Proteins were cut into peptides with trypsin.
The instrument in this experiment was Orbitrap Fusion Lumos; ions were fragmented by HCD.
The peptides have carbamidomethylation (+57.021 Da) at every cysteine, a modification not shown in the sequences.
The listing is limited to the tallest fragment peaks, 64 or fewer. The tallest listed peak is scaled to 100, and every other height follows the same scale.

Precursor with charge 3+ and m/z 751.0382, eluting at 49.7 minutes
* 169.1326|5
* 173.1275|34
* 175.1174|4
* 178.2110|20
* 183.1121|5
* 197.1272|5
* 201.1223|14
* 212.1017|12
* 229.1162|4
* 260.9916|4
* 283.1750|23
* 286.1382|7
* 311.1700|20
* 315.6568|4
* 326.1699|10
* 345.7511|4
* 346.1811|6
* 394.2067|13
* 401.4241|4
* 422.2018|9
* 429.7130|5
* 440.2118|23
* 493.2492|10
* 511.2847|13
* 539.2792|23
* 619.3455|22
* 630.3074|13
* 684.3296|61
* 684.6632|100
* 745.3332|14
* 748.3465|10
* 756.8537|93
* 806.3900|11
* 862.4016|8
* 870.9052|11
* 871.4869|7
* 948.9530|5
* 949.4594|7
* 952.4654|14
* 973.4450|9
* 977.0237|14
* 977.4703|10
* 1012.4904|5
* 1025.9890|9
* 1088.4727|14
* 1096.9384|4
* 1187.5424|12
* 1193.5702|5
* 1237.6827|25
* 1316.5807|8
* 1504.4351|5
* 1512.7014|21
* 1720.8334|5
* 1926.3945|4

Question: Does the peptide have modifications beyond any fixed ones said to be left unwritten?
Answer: No, nothing to report.

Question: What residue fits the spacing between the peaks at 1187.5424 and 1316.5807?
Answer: Observed difference: 129.0383. Matching residue: glutamate (E). Residue mass: 129.0426.

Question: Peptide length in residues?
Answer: 21 residues in total.

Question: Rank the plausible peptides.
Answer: TVPGGVEVPVEVDDIDHFGNR (0.99)

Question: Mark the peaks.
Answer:
* 175.1174 = y1
* 346.1811 = y3
* 493.2492 = y4
* 630.3074 = y5
* 315.6568 = y5 2+
* 745.3332 = y6
* 429.7130 = y7 2+
* 973.4450 = y8
* 1088.4727 = y9
* 1187.5424 = y10
* 1316.5807 = y11
* 1512.7014 = y13
* 756.8537 = y13 2+
* 806.3900 = y14 2+
* 870.9052 = y15 2+
* 948.9530 = y17 2+
* 977.4703 = y18 2+
* 1025.9890 = y19 2+
* 684.3296 = y19 3+
* 201.1223 = b2
* 511.2847 = b6
* 748.3465 = y13-NH3 2+
* 862.4016 = y15-NH3 2+
* 183.1121 = b2-H2O
* 394.2067 = b5-H2O
* 173.1275 = a2
* 169.1326 = internal-VP-CO
* 197.1272 = internal-VP
* 212.1017 = internal-PGG
* 229.1162 = internal-VE
* 286.1382 = internal-GVE
* 311.1700 = internal-VPGG
* 326.1699 = internal-EVP
* 440.2118 = internal-PGGVE
* 539.2792 = internal-PGGVEV
* 684.6632 = y19 3+ M+1
* 949.4594 = y17 2+ M+1